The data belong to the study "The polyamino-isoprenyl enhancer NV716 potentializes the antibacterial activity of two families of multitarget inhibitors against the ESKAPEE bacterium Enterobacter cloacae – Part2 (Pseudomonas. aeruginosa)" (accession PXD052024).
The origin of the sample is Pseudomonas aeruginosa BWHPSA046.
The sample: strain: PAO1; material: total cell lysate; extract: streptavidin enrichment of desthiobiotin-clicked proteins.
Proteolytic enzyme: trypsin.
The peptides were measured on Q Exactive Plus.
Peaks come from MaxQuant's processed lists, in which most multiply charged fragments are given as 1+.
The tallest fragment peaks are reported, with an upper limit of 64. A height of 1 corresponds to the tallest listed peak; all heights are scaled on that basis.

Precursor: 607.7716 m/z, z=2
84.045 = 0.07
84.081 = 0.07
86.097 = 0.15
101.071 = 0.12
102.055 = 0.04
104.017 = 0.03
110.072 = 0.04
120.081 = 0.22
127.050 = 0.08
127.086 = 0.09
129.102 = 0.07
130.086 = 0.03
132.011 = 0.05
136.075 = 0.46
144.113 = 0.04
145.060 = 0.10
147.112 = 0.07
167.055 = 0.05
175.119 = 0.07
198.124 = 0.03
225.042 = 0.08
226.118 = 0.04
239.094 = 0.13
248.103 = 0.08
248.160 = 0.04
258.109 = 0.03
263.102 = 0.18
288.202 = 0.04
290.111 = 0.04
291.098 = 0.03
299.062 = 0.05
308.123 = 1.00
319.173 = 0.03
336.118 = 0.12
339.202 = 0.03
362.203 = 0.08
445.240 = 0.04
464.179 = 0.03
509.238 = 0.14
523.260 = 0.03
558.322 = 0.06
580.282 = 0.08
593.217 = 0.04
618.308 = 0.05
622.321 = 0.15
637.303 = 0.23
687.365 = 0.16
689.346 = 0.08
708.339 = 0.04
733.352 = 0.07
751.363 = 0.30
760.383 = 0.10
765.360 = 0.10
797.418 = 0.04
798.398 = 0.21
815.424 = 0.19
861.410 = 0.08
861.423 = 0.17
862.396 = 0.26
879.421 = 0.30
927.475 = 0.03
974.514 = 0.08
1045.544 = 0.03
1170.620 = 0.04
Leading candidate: (carb)-EYQELM(ox)NTK - good
Mods: carbamylation on the N-terminus and oxidation on M6; Molecular formula: C50H79N13O20S; Precursor mass error: +0.1 ppm; Backbone bonds with an ion: 7 of 8; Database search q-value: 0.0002; Source protein: Keratin, type II cytoskeletal 5 (KRT5, P13647); Species: Homo sapiens; Stretches of unproven order: E1-Y2
Fragment ions:
147.112 y1
248.160 y2
362.203 y3
509.238 y4
622.321 y5
751.363 y6
879.421 y7
336.118 b2
464.179 b3
593.217 b4
129.102 y1-18
130.086 y1-17
445.240 y4-64
558.322 y5-64
687.365 y6-64
733.352 y6-18
815.424 y7-64
861.410 y7-18
862.396 y7-17
145.060 a1
308.123 a2
258.109 int(QE)
84.045 Imm-E-18
84.081 Imm-K-17
86.097 Imm-L/I
101.071 Imm-Q
102.055 Imm-E
136.075 Imm-Y